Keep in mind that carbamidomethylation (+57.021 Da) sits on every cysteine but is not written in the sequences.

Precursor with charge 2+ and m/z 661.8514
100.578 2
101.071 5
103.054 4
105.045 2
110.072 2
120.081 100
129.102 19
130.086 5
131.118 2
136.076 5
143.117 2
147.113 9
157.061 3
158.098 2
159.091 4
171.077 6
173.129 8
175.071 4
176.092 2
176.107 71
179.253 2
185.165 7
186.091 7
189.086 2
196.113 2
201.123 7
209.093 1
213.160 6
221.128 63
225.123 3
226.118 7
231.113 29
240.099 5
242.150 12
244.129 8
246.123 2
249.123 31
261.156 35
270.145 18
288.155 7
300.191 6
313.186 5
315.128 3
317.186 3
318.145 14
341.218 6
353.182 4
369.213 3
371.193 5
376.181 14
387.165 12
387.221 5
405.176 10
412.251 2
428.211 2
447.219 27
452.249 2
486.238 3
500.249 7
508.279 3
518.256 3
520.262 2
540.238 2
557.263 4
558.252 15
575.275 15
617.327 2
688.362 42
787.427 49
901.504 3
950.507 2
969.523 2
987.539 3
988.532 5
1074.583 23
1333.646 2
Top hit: FTSSIVLQADNK
Posterior probability: 99%
Chemical formula: C58H95N15O20
Monoisotopic mass: 1321.6878 Da
Precursor error: +0.4 ppm
Bond coverage: 9 of 11
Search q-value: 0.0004
Measured neutral mass: 1321.688 Da
Fragment annotation: 101.071 immonium Q; 120.081 immonium F; 129.102 y1-H2O; 130.086 y1-NH3; 147.113 y1; 157.061 SS-H2O internal; 171.077 TS-H2O internal; 173.129 SI-CO internal; 175.071 SS internal; 185.165 IV-CO internal; 189.086 TS internal; 201.123 SI internal; 213.160 IV internal; 221.128 a2; 231.113 b2-H2O; 242.150 LQ internal; 244.129 y2-NH3; 249.123 b2; 261.156 y2; 270.145 SSI-H2O internal; 288.155 SSI internal; 300.191 SIV internal; 313.186 LQA internal; 315.128 QAD internal; 318.145 b3-H2O; 341.218 VLQ internal; 376.181 y3; 387.221 SSIV internal; 405.176 b4-H2O; 428.211 LQAD internal; 447.219 y4; 518.256 b5-H2O; 557.263 y5-H2O; 558.252 y5-NH3; 575.275 y5; 617.327 b6-H2O; 688.362 y6; 787.427 y7; 969.523 y9-H2O; 987.539 y9; 1074.583 y10

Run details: Digestion of the proteins employed trypsin. The experiment used Q Exactive as its mass spectrometer. The software merged each recognised isotope cluster into one peak at charge 1.